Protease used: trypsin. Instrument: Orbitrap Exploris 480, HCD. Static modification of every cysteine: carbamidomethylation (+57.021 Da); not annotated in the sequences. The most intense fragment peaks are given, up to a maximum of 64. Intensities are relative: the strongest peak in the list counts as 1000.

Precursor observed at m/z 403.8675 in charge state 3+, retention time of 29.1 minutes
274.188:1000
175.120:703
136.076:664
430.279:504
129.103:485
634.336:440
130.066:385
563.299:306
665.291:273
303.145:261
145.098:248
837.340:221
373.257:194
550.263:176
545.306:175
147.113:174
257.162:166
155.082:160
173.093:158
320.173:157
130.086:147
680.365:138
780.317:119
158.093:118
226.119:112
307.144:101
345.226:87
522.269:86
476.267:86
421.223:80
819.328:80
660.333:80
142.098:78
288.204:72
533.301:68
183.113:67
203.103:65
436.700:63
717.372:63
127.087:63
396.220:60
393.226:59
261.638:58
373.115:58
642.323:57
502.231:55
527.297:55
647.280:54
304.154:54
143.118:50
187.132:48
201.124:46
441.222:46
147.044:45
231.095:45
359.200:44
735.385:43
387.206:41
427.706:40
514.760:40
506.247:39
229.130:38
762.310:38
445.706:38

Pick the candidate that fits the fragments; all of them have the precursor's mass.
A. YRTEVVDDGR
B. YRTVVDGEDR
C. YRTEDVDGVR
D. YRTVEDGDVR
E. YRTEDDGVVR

Candidate E: YRTEDDGVVR.

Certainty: 0.99
Fragment ions: {"imm(Y)": 136.076, "y1-NH3": 158.093, "y1": 175.120, "y3^2": 187.132, "y2-NH3": 257.162, "y2": 274.188, "b2-NH3": 303.145, "b2": 320.173, "y3": 373.257, "a3": 393.226, "b3": 421.223, "y4": 430.279, "int(RTED)": 502.231, "y9-H2O^2": 514.760, "a4": 522.269, "y5-H2O": 527.297, "y5": 545.306, "b4": 550.263, "y6-H2O": 642.323, "b5-H2O": 647.280, "y6": 660.333, "b5": 665.291, "b6-H2O": 762.310, "b6": 780.317, "b7-H2O": 819.328, "b7": 837.340}